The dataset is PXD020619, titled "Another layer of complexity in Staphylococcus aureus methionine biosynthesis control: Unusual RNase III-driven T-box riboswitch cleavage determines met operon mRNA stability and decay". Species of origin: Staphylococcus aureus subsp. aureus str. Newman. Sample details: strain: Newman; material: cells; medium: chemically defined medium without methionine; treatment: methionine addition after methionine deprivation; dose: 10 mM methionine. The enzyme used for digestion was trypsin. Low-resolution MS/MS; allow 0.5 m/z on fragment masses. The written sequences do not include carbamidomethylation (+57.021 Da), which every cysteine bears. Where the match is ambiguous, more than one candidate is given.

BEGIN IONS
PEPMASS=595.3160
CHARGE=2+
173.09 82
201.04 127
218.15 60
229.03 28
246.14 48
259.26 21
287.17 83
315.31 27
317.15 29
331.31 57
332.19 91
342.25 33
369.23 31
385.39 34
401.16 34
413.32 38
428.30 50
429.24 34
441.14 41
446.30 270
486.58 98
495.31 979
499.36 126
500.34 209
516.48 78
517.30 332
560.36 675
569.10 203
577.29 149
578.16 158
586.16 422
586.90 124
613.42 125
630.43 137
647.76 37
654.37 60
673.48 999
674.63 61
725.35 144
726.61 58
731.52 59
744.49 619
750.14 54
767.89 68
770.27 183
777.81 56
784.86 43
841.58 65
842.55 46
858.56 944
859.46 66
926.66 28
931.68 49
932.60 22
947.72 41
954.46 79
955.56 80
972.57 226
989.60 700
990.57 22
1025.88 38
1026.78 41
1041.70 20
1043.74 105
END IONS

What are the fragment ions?
173.09: a2; 218.15: y2; 331.31: y3; 332.19: b3; 446.30: b4 or y4; 486.58: y9-H2O²⁺; 495.31: y9²⁺; 499.36: b5-H2O; 500.34: b5-NH3; 517.30: b5; 560.36: y5; 586.16: prec-H2O²⁺; 613.42: b6-NH3; 630.43: b6; 673.48: y6; 674.63: y6 13C; 744.49: y7; 858.56: y8; 859.46: b8; 954.46: b9-H2O; 955.56: b9-NH3; 972.57: b9; 989.60: y9; 990.57: y9 13C; 1043.74: b10

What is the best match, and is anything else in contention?
1. SLMNAINDIAK, secure

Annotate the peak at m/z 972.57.
The signal at m/z 972.57 is annotated b9: the first 9 residues (SLMNAINDI), charge 1+.